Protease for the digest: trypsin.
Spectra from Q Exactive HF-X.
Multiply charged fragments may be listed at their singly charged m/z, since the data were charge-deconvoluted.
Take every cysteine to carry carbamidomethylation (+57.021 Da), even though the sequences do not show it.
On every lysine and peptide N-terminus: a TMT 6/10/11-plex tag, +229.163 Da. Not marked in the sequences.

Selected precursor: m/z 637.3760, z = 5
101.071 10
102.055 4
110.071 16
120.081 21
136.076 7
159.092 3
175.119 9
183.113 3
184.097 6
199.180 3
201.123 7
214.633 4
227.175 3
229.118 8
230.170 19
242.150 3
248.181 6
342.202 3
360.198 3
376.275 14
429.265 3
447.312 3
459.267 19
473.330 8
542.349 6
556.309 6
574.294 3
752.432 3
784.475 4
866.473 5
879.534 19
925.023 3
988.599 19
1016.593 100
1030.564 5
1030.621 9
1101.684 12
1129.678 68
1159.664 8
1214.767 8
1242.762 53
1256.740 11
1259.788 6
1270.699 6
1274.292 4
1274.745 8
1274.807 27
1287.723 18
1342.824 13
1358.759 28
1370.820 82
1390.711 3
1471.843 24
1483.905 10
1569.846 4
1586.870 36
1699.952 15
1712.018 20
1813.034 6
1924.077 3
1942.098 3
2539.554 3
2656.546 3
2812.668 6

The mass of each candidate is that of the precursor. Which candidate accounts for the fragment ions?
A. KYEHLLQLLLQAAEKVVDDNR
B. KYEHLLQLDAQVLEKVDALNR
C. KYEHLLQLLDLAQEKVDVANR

Answer: C
Matches (b and y ions) = 10 for A, 9 for B and 19 for C.

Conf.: confident
Interpreted peaks:
- 101.071: Imm-Q
- 102.055: Imm-E
- 110.071: Imm-H
- 136.076: Imm-Y
- 175.119: y1
- 199.180: internal LL-CO
- 201.123: internal LD-CO
- 227.175: internal LL
- 229.118: internal LD
- 230.170: intact tag
- 242.150: internal LQ
- 342.202: internal LLD
- 360.198: y3
- 459.267: y4
- 574.294: y5
- 879.534: b3
- 988.599: a4
- 1016.593: b4
- 1030.621: y7
- 1101.684: a5
- 1129.678: b5
- 1159.664: y8
- 1214.767: a6
- 1242.762: b6
- 1270.699: y9-NH3
- 1287.723: y9
- 1342.824: a7
- 1358.759: y10
- 1370.820: b7
- 1471.843: y11
- 1483.905: b8
- 1569.846: y12-NH3
- 1586.870: y12
- 1699.952: y13
- 1712.018: b10
- 1813.034: y14
- 1924.077: y15-NH3